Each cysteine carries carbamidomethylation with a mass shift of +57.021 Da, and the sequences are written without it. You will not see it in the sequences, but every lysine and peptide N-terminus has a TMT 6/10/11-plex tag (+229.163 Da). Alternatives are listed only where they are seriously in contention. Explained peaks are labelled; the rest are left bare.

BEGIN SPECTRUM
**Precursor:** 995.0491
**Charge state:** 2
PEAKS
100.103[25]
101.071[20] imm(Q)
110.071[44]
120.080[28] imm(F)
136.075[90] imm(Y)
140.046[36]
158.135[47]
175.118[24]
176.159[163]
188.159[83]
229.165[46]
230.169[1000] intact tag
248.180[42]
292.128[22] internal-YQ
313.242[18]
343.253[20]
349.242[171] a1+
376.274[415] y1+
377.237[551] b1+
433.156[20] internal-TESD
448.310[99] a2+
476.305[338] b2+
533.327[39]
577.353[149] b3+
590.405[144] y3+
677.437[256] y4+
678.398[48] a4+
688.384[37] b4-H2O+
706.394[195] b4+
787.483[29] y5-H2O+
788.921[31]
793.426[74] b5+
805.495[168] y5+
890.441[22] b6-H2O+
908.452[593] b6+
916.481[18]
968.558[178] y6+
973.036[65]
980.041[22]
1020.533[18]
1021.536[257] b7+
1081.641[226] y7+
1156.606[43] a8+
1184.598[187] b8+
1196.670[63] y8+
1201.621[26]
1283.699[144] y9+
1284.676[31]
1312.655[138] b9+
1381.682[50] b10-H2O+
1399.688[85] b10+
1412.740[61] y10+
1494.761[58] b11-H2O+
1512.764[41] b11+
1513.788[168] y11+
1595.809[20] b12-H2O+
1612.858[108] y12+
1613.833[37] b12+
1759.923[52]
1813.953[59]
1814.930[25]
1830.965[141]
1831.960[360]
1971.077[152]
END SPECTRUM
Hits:
* FVTESDLYQSLTK (99%)
Monoisotopic mass: 1988.0872 Da
Error: -1.8 ppm
Backbone bonds with an ion: 12 of 12
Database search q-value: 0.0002
Organism: Nematostella vectensis
Precursor neutral mass: 1988.084 Da
Order not fixed by the main ion series: none

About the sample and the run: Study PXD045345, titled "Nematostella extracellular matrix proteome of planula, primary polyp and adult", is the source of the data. The sample comes from Nematostella vectensis. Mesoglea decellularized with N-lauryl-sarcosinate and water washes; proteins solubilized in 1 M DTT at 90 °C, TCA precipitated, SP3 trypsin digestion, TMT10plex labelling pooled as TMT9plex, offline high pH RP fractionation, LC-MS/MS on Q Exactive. The sample: material: decellularized mesoglea (extracellular matrix). Digestion protease: trypsin. Spectrometer: Q Exactive.